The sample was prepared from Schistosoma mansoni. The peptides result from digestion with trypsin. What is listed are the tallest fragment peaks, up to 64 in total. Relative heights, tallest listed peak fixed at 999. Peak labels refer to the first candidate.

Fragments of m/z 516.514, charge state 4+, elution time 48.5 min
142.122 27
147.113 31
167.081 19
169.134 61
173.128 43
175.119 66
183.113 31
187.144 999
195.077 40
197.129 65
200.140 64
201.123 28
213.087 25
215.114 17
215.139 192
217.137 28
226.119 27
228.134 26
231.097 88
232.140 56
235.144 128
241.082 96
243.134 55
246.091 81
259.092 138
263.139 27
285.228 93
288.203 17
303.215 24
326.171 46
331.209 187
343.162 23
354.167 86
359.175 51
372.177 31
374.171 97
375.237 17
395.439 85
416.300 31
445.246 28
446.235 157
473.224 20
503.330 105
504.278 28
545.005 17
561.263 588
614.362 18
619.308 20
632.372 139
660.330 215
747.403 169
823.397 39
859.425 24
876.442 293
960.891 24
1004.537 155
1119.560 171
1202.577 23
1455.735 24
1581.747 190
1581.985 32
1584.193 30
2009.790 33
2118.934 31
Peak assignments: 147.113 y1 | 173.128 internal SL-28 | 183.113 internal SL-18 | 187.144 a2 | 197.129 b2-18 | 200.140 y3-17(2+) | 201.123 internal SL | 215.139 b2 | 228.134 internal NL | 231.097 internal EE-28 | 241.082 internal EE-18 | 243.134 internal LE | 246.091 internal MN | 259.092 internal EE | 303.215 y2 | 326.171 b3-18 | 343.162 internal NLD | 354.167 internal LEE-18 | 359.175 internal IMN | 372.177 internal LEE | 416.300 y3 | 473.224 b4 | 503.330 y4 | 614.362 y5-18 | 632.372 y5 | 747.403 y6 | 876.442 y7 | 1004.537 y8 | 1119.560 y9
Top hit: TLEEIMNLDKEDESLRK
How sure: 99%
Mods: none; Chemical formula: C86H147N23O33S; Calculated mass: 2062.0252 Da; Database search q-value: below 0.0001; Species: Schistosoma mansoni; Neutral mass: 2062.027 Da